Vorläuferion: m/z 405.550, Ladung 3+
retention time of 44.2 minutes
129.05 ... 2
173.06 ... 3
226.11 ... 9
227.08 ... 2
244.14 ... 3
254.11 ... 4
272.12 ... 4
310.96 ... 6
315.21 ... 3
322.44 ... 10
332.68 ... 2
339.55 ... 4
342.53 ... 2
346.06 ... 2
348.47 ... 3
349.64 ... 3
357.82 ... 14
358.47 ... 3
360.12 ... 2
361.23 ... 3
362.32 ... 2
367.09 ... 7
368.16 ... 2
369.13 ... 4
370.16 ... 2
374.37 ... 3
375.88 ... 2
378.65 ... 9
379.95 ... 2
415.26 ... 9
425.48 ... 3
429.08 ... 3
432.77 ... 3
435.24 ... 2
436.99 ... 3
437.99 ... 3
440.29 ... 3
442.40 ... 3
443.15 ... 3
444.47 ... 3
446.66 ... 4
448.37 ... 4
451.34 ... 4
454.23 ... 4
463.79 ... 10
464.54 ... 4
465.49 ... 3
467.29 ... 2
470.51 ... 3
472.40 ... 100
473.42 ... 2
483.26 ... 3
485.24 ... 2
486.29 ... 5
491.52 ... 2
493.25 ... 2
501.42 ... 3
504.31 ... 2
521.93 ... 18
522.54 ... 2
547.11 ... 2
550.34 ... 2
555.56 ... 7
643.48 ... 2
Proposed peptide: DGVNDAPSLKKA, 99%
Elemental formula: C51H87N15O19
Explained intensity: 49%
Backbone bonds with an ion: 6 of 11
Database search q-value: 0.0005
Order not fixed by the main ion series: D1-G2, P7-S8, L9-A12
Fragment matches:
129.05 ... 2 (n/a)
173.06 ... 3 (b2)
226.11 ... 9 (n/a)
227.08 ... 2 (n/a)
244.14 ... 3 (n/a)
254.11 ... 4 (n/a)
272.12 ... 4 (b3)
310.96 ... 6 (n/a)
315.21 ... 3 (n/a)
322.44 ... 10 (y6 2+)
332.68 ... 2 (n/a)
339.55 ... 4 (n/a)
342.53 ... 2 (n/a)
346.06 ... 2 (n/a)
348.47 ... 3 (n/a)
349.64 ... 3 (n/a)
357.82 ... 14 (y7 2+)
358.47 ... 3 (n/a)
360.12 ... 2 (n/a)
361.23 ... 3 (n/a)
362.32 ... 2 (n/a)
367.09 ... 7 (n/a)
368.16 ... 2 (n/a)
369.13 ... 4 (n/a)
370.16 ... 2 (n/a)
374.37 ... 3 (n/a)
375.88 ... 2 (n/a)
378.65 ... 9 (b8 2+)
379.95 ... 2 (n/a)
415.26 ... 9 (y8 2+)
425.48 ... 3 (n/a)
429.08 ... 3 (n/a)
432.77 ... 3 (n/a)
435.24 ... 2 (n/a)
436.99 ... 3 (n/a)
437.99 ... 3 (n/a)
440.29 ... 3 (n/a)
442.40 ... 3 (n/a)
443.15 ... 3 (n/a)
444.47 ... 3 (n/a)
446.66 ... 4 (n/a)
448.37 ... 4 (n/a)
451.34 ... 4 (n/a)
454.23 ... 4 (n/a)
463.79 ... 10 (n/a)
464.54 ... 4 (n/a)
465.49 ... 3 (n/a)
467.29 ... 2 (n/a)
470.51 ... 3 (n/a)
472.40 ... 100 (y9 2+)
473.42 ... 2 (n/a)
483.26 ... 3 (n/a)
485.24 ... 2 (n/a)
486.29 ... 5 (n/a)
491.52 ... 2 (n/a)
493.25 ... 2 (n/a)
501.42 ... 3 (n/a)
504.31 ... 2 (n/a)
521.93 ... 18 (y10 2+)
522.54 ... 2 (n/a)
547.11 ... 2 (n/a)
550.34 ... 2 (n/a)
555.56 ... 7 (n/a)
643.48 ... 2 (y6)

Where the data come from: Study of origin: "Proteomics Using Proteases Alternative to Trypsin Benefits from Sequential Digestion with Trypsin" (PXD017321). The sample was taken from Schizosaccharomyces pombe OY26. Conditions of this sample: strain: oy26; material: whole cell lysate; extract: in-gel digest with AspN. The proteins were cleaved with Asp-N. Spectra were acquired by CID fragmentation; the instrument was LTQ Orbitrap Elite. Low-resolution MS/MS; allow 0.5 m/z on fragment masses.